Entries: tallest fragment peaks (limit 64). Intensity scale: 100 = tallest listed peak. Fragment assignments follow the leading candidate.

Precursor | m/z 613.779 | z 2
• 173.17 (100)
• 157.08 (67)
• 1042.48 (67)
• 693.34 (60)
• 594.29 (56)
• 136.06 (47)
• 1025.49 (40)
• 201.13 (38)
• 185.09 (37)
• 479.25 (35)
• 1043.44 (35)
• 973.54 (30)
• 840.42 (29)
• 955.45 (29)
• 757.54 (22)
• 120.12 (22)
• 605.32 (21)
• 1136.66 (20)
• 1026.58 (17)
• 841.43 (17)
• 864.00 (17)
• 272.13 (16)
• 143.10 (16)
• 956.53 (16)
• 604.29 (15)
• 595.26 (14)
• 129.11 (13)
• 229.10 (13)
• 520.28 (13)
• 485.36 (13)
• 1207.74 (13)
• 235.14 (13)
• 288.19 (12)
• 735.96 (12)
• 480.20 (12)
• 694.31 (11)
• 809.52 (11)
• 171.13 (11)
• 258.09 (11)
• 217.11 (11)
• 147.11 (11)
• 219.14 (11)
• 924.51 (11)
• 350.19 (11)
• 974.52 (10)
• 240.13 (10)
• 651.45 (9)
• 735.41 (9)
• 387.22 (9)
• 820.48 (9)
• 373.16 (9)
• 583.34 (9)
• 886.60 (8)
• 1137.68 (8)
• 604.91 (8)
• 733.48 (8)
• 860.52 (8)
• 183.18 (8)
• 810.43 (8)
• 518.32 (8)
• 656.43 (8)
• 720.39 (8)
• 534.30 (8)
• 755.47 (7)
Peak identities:
120.12	imm(F)
157.08	a2
185.09	b2
272.13	b3
387.22	b4
479.25	y4
480.20	y4 13C
534.30	b5
594.29	y5
595.26	y5 13C
604.91	prec-H2O^2+
693.34	y6
694.31	y6 13C
720.39	a7
840.42	y7
841.43	y7 13C
955.45	y8
956.53	y8 13C
1025.49	y9-NH3
1026.58	y9-NH3 13C
1042.48	y9
1043.44	y9 13C
Best hit: ALSDFVDSGC(+57.02)R, probability 0.99
Modifications: carbamidomethylation on C10
Formula: C50H79N15O19S
Calculated mass: 1225.5397 Da
Backbone bonds with an ion: 6 of 10
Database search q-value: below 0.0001
Protein: Probable porphobilinogen deaminase (hemC, A9A1A1)
Observed mass: 1225.543 Da
Residues the ladder does not order: A1-L2, S8-R11

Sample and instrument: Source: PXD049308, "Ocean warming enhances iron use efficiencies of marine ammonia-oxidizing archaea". Origin (species): Nitrosopumilus maritimus SCM1. Experimental condition: strain: SCM1; material: whole cells; medium: trace metal clean medium with 1 mM ammonia. Proteins were subjected to digestion with trypsin. The instrument was Orbitrap Fusion. MS2 resolution: low (0.5 m/z tolerance).